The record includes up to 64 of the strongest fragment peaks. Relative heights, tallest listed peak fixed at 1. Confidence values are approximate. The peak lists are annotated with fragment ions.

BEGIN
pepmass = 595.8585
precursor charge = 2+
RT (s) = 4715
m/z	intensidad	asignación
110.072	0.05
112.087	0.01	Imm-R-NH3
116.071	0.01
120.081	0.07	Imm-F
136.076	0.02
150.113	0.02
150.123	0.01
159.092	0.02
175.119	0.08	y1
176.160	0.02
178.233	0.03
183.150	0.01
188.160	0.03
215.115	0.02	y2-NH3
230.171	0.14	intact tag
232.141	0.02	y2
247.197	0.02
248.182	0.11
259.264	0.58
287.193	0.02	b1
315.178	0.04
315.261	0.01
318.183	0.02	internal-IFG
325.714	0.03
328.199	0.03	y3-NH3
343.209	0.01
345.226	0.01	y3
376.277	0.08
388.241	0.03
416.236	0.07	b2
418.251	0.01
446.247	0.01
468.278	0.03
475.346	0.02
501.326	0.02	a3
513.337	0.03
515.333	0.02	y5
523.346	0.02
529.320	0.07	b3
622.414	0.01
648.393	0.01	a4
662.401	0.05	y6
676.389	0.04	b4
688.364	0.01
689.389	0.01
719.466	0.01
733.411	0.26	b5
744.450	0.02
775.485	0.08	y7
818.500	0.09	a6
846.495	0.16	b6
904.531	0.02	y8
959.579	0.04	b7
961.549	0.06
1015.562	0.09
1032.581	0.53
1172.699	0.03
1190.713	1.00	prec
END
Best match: (tmt)-GEIFGLLGR
Probability correct: 99%
Other candidates: none
PTMs: a TMT 6/10/11-plex tag on the N-terminus | Chemical formula: C52[13C]4H92N13[15N]O14 | Calculated mass: 1189.7022 Da | Share of listed intensity explained: 54% | Bonds covered: 8 of 8 | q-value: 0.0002 | Organism: Bacillus subtilis | Neutral mass: 1189.702 Da | Stretches of unproven order: none

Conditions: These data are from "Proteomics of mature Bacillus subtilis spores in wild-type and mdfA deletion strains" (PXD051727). Species: Bacillus subtilis PY79. Cleavage enzyme: trypsin. MS used: Orbitrap Fusion.